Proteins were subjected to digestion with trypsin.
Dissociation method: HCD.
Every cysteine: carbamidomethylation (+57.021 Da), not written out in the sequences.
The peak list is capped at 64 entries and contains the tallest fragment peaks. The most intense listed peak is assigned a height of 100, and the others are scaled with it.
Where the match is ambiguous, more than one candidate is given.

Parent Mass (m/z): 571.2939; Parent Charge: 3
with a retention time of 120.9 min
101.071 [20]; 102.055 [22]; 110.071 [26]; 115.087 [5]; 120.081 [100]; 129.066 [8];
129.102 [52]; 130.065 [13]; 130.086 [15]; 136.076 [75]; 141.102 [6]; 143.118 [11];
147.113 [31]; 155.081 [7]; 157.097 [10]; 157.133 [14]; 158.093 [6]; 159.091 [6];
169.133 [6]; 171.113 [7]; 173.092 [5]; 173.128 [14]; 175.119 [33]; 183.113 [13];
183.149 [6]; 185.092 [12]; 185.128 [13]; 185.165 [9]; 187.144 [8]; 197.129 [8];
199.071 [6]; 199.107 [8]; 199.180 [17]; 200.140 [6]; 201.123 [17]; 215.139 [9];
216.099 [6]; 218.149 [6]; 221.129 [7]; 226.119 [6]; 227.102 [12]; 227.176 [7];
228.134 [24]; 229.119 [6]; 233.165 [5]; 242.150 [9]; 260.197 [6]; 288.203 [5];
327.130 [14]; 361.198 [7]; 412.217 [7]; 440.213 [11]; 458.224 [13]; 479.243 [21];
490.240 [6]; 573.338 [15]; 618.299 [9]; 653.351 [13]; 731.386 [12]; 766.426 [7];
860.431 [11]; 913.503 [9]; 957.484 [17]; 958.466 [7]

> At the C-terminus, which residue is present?
Arginine (R).

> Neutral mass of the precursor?
1710.860 Da, where the mass equals 3 times (m/z − 1.00728).

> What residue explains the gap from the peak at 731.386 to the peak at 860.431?
The peaks are 129.045 apart, matching glutamate (E) with residue mass 129.043.

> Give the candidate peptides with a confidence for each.
ESAGLIPSPELQEWR [high]

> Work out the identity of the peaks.
| m/z | ion |
|---|---|
| 175.119 | y1 |
| 361.198 | y2 |
| 490.240 | y3 |
| 618.299 | y4 |
| 731.386 | y5 |
| 860.431 | y6 |
| 957.484 | y7 |
| 479.243 | y7++ |
| 458.224 | b5 |
| 158.093 | y1-NH3 |
| 199.071 | b2-H2O |
| 327.130 | b4-H2O |
| 440.213 | b5-H2O |
| 102.055 | a1 |
| 216.099 | internal-SAG |
| 242.150 | internal-AGL |
| 101.071 | imm. Q |
| 159.091 | imm. W |

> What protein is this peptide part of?
55 kDa erythrocyte membrane protein (MPP1, Q00013), residues 213 to 227.

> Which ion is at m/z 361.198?
That's y2 at m/z 361.198, in other words the last 2 residues (WR), charge 1+.